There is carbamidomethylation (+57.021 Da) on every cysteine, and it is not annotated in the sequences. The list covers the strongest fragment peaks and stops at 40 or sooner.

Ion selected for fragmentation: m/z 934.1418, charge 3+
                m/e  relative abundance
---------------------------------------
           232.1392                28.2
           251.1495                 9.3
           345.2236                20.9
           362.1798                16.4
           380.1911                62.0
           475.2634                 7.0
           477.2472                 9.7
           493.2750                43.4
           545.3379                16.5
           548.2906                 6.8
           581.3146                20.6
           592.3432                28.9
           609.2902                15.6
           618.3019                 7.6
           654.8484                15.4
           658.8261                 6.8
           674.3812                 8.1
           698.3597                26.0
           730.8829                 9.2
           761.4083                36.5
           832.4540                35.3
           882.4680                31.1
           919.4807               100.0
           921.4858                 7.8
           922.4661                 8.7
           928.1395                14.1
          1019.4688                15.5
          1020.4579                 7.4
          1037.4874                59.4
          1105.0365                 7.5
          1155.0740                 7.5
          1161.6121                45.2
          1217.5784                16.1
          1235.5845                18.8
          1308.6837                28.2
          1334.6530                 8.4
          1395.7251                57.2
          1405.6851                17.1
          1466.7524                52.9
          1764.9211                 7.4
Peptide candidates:
  EIHLVSNEDPTVASFK(gg)SASESILGR - high, 99%
Theoretical neutral mass: 2799.4039 Da
Mass error: -0.1 ppm
Matched intensity: 96%
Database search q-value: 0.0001
Protein match: Protein mono-ADP-ribosyltransferase PARP9 (Parp9, Q8CAS9)
Organism: Mus musculus
Observed mass: 2799.404 Da
Ions assigned: 232.1392 y2+; 251.1495 int IH; 345.2236 y3+; 362.1798 b3-H2O+; 380.1911 b3+; 475.2634 b4-H2O+; 477.2472 int SFK(gg); 493.2750 b4+; 545.3379 y5+; 581.3146 y10++; 592.3432 b5+; 609.2902 b11-H2O++; 618.3019 b11++; 654.8484 y11++; 658.8261 b12-H2O++; 674.3812 y6+; 698.3597 y12++; 761.4083 y7+; 832.4540 y8+; 882.4680 y16++; 919.4807 y9+; 922.4661 b8+; 928.1395 precursor-H2O+++; 1019.4688 b9-H2O+; 1020.4579 b9-NH3+; 1037.4874 b9+; 1105.0365 y20++; 1161.6121 y10+; 1217.5784 b11-H2O+; 1235.5845 b11+; 1308.6837 y11+; 1334.6530 b12+; 1395.7251 y12+; 1405.6851 b13+; 1466.7524 y13+

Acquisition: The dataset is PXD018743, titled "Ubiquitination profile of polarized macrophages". The biological source of the sample is Mus musculus. Experimental condition: material: macrophages; treatment: lipopolysaccharide; extract: K-ε-GG ubiquitin remnant peptide enrichment. The protease here was trypsin. Spectra were acquired by HCD fragmentation; the instrument was Q Exactive.